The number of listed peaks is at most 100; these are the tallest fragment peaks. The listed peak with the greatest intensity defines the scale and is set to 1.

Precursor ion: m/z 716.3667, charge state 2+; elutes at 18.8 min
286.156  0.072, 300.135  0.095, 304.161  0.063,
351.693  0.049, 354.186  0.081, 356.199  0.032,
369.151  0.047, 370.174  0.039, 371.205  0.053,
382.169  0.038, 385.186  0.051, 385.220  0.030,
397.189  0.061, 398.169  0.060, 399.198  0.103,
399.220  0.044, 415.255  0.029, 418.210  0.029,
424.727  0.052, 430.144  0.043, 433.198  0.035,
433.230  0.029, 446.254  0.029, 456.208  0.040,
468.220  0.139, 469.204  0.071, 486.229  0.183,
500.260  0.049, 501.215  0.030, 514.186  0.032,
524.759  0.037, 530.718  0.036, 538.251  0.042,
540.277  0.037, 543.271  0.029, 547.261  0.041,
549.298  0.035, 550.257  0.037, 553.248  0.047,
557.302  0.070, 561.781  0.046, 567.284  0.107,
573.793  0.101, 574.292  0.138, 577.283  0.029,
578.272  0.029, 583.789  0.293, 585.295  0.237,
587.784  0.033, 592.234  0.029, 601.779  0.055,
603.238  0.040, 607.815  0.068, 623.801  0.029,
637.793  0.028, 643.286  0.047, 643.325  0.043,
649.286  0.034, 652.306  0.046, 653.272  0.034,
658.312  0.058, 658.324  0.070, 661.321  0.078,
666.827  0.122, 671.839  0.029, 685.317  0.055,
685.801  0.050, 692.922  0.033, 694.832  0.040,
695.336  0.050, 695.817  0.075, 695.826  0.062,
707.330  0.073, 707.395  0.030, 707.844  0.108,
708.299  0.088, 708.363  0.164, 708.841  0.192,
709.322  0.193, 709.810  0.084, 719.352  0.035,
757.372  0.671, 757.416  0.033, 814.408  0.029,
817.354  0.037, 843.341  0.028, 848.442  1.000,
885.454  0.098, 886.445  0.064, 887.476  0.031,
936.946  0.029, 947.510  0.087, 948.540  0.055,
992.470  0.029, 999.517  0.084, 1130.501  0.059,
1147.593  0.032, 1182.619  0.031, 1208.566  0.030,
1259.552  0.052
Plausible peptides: {"VWFNKPYNAHR": 0.99}
Modified residues: none
Precursor mass error: -1.3 ppm
Explained intensity: 21%
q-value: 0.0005
Neutral mass: 1430.719 Da
Assigned peaks:
757.372 y6
885.454 y7
999.517 y8
500.260 y8 2+
573.793 y9 2+
666.827 y10 2+
286.156 b2
433.230 b3
547.261 b4
643.286 y5-NH3
658.324 b5-NH3
707.844 precursor-NH3 2+
574.292 y9 2+ iso1

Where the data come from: Sample species: Flavobacterium sp. F52. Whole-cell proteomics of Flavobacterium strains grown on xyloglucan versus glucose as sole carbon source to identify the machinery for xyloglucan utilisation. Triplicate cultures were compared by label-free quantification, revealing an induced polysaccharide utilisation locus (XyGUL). Sample conditions: strain: DSM2064 (UW101); material: whole cells; medium: minimal A medium with xyloglucan. Proteolysis was carried out with trypsin. Analysis was carried out on Orbitrap Fusion.